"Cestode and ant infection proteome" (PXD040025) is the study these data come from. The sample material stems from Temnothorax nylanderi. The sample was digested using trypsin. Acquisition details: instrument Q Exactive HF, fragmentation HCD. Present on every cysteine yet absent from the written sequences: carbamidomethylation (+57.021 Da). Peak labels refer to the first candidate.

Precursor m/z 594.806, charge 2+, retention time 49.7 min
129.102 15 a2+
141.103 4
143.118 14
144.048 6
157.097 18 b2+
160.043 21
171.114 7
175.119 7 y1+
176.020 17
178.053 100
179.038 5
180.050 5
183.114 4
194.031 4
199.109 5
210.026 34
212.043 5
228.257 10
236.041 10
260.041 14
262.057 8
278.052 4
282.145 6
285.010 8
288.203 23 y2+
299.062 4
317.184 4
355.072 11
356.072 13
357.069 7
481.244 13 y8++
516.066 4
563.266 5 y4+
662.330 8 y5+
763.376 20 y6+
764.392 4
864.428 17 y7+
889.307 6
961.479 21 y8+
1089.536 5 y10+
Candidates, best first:
1) VGAPTTVCDIR | 99%
Chemical formula: C49H85N15O17S; Bond coverage: 9 of 10; Precursor neutral mass: 1187.597 Da; Order not shown by the fragments: C8-D9